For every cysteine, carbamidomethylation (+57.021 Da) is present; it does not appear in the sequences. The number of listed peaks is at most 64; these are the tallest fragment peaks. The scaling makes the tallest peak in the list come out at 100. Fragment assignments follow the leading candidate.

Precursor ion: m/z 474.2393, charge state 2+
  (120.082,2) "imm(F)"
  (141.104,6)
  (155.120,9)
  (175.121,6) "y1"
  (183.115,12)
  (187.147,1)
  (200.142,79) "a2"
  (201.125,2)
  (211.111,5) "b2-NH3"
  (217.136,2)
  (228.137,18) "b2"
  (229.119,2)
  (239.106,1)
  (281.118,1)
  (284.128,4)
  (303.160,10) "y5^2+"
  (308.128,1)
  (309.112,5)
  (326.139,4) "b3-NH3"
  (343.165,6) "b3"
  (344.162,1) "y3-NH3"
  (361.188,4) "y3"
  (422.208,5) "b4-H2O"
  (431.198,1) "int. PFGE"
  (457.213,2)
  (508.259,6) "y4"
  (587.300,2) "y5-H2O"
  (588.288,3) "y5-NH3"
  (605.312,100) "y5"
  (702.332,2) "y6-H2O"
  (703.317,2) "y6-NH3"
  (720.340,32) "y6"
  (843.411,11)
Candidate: NIDPFGER
Certainty: 0.99
PTMs: none | Elemental formula: C41H62N12O14 | Monoisotopic mass: 946.4508 Da | Precursor error: +13.9 ppm | Intensity explained: 83% | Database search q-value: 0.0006 | From protein: Lysine--tRNA ligase (lysS, A0AAW9K339) | Precursor neutral mass: 946.464 Da

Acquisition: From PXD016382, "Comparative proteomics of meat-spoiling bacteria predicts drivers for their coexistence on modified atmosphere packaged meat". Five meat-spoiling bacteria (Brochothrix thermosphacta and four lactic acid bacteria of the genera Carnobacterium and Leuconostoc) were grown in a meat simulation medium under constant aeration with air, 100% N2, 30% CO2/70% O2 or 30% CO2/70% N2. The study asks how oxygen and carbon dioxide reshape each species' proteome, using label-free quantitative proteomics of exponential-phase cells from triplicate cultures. Conditions of this sample: material: bacterial cells; medium: meat simulation medium; time: exponential growth phase. The proteins had been digested by trypsin. The mass spectrometer used was Q Exactive HF-X, with HCD as the fragmentation method.